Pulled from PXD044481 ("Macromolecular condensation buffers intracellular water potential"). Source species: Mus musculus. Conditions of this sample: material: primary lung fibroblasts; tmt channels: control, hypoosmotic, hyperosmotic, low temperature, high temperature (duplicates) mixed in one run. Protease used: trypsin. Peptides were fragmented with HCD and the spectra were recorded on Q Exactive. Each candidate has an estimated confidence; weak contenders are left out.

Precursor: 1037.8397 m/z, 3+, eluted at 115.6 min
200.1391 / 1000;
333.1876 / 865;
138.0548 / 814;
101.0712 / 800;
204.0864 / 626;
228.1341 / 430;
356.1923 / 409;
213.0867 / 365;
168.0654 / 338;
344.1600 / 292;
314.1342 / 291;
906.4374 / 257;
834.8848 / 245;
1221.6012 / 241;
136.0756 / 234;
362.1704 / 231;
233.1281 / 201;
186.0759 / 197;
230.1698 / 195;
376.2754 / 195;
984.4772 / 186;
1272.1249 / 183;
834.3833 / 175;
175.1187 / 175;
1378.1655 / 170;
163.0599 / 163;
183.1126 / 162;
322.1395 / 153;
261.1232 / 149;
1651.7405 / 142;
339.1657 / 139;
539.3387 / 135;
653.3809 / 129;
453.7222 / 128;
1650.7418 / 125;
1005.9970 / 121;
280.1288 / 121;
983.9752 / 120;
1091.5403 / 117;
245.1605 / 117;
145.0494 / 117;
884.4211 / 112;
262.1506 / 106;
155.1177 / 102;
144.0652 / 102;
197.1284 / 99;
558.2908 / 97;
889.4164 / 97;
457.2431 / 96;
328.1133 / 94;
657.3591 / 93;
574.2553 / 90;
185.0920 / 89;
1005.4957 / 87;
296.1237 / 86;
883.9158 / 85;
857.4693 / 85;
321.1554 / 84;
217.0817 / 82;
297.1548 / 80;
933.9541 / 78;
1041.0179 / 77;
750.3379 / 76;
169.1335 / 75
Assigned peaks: 175.1187 y1 | 333.1876 y3 | 906.4374 y9 | 453.7222 y9^2 | 834.3833 y16^2 | 883.9158 y17^2 | 983.9752 y19^2 | 889.4164 y9-17 | 1650.7418 y16-17 | 101.0712 imm Q | 136.0756 imm Y | 230.1698 whole tag | 834.8848 y16^2+i | 884.4211 y17^2+i | 984.4772 y19^2+i | 1651.7405 y16-17+i
Best candidate: (+229.16)-QPDTPYTITVVPVYTEGDGGRTSDTGR, 60%